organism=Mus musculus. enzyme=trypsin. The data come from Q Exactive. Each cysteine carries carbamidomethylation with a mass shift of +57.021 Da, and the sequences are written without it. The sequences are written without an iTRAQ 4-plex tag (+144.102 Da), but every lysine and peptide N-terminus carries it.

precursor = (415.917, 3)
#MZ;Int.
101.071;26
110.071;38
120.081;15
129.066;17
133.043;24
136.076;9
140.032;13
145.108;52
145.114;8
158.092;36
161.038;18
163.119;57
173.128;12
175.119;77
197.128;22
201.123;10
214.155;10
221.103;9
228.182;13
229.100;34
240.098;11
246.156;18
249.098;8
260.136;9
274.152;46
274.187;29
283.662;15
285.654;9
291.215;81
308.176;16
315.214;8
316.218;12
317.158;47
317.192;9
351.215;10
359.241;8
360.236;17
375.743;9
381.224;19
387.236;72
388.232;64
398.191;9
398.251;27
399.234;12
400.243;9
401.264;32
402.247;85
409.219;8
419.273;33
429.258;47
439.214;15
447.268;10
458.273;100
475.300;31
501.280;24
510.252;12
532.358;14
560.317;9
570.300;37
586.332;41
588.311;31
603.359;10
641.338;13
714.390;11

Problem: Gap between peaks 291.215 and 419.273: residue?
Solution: The spacing of 128.058 matches glutamine (Q), whose residue mass is 128.059.

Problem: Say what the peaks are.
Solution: 291.215 [y1 +K], 419.273 [y2 +Q], 532.358 [y3 +I], 274.152 [b1 +E], 387.236 [b2 +L], 458.273 [b3 +A], 586.332 [b4 +Q], 714.390 [b5 +Q], 274.187 [y1-NH3], 401.264 [y2-H2O], 402.247 [y2-NH3], 246.156 [a1], 359.241 [a2], 101.071 [Imm-Q], 145.108 [tag ion]

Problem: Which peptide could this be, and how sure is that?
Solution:
#1 ELAQQIQK	99%

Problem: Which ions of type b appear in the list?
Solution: b1, b2, b3, b4 and b5.

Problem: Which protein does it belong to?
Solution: Eukaryotic initiation factor 4A-I (Eif4a1, P60843), residues 111 to 118; number of other genes with the same peptide: 1.

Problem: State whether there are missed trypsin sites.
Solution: No site was missed.